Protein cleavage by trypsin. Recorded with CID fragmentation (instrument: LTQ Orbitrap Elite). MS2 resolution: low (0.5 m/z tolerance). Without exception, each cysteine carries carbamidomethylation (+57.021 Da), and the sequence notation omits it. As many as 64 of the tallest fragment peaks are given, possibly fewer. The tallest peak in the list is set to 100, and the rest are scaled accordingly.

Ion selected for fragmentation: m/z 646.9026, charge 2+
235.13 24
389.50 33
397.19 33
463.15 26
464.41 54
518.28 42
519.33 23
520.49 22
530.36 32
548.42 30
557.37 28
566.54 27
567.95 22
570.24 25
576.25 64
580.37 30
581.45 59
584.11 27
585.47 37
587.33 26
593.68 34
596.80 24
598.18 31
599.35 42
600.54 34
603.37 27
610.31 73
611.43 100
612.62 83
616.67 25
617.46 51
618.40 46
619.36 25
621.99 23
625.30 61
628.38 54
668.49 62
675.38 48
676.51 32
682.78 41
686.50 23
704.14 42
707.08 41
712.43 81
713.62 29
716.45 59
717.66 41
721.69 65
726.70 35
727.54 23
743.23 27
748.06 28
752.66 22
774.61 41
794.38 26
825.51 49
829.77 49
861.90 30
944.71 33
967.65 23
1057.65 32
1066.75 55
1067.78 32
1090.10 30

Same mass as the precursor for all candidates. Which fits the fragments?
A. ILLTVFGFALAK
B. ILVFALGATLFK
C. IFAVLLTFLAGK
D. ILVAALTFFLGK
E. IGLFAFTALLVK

D
b and y ions with a match: 1 for A, 2 for B, 1 for C, 11 for D and 0 for E.

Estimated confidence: very strong, 99%
Explained peaks: 464.41 -> y4, 611.43 -> y5 +F, 712.43 -> y6 +T, 825.51 -> y7 +L, 967.65 -> y9 +AA, 1066.75 -> y10 +V, 581.45 -> b6, 713.62 -> y6 isotope, 1067.78 -> y10 isotope